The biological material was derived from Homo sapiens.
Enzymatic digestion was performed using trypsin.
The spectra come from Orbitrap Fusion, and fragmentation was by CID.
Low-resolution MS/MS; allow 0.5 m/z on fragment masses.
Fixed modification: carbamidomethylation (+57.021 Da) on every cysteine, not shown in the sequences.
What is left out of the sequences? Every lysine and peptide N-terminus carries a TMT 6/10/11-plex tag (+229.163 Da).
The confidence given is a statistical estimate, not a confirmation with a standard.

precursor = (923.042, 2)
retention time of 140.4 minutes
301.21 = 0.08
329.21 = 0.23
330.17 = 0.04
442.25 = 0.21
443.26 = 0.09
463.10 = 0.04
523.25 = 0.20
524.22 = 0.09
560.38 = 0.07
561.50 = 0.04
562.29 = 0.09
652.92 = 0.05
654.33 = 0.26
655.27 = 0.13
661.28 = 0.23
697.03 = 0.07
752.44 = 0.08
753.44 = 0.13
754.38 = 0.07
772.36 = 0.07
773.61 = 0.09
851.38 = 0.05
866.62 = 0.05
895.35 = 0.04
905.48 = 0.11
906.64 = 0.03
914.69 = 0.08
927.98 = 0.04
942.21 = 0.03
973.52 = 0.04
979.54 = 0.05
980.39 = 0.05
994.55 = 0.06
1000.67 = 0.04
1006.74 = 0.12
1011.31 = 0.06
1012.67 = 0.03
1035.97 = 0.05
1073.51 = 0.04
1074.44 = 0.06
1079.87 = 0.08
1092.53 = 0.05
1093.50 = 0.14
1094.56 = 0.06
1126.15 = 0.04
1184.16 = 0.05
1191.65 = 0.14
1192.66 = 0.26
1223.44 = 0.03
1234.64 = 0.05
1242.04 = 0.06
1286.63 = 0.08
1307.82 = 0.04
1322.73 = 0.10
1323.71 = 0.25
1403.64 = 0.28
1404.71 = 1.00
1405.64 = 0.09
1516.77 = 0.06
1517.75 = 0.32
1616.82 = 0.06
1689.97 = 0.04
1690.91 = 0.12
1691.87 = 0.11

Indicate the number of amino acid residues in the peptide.
Length: 16 residues.

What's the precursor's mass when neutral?
The value is 1844.069 Da, the product of (m/z − 1.00728) and 2.

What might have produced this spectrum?
VLPDVLQVSAAPPGPR
Est. probability: 99%

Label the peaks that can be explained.
* 523.25 = y_5
* 752.44 = y_8 +SAA
* 851.38 = y_9 +V
* 979.54 = y_10 +Q
* 1092.53 = y_11 +L
* 1191.65 = y_12 +V
* 1403.64 = y_14 +PD
* 442.25 = b_2 +VL
* 654.33 = b_4 +PD
* 753.44 = b_5 +V
* 866.62 = b_6 +L
* 994.55 = b_7 +Q
* 1093.50 = b_8 +V
* 1322.73 = b_11 +SAA
* 1234.64 = b_10-17
* 301.21 = a_1
* 329.21 = b_1 or y_3
* 655.27 = b_4 isotope
* 754.38 = b_5 isotope
* 1094.56 = b_8 isotope

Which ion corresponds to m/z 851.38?
What appears at m/z 851.38 is y_9, namely the last 9 residues (VSAAPPGPR), charge 1+.